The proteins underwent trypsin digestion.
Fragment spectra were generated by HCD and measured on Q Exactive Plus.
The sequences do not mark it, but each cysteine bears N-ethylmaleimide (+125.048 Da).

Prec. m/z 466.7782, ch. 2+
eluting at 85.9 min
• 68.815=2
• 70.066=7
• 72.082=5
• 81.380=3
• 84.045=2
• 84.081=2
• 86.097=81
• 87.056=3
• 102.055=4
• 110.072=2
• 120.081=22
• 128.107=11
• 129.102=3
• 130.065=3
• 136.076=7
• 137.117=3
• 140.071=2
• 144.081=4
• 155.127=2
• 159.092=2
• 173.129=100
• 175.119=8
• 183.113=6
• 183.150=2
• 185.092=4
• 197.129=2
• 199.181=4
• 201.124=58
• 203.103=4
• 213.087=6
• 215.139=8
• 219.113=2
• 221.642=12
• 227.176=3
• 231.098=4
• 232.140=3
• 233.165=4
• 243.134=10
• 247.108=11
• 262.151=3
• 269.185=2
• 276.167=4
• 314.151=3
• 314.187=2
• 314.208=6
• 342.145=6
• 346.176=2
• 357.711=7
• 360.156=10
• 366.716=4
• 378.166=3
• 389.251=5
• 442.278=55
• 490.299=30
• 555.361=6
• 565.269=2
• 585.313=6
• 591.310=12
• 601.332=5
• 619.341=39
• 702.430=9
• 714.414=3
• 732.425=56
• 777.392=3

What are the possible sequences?
1) SLLETLTR, 90%

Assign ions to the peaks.
175.119 y1 | 276.167 y2 | 389.251 y3 | 490.299 y4 | 619.341 y5 | 732.425 y6 | 366.716 y6 2+ | 201.124 b2 | 314.208 b3 | 601.332 y5-H2O | 714.414 y6-H2O | 357.711 y6-H2O 2+ | 183.113 b2-H2O | 173.129 a2 | 197.129 internal TL-H2O | 199.181 internal LL-CO | 215.139 internal TL | 227.176 internal LL | 243.134 internal LE | 84.045 E-H2O immonium | 86.097 L/I immonium | 102.055 E immonium
Probable co-eluting peptide: ETFLPIGR [z=2] - 231.098 b2 | 232.140 y2 | 378.166 b3 | 442.278 y4 | 555.361 y5 | 702.430 y6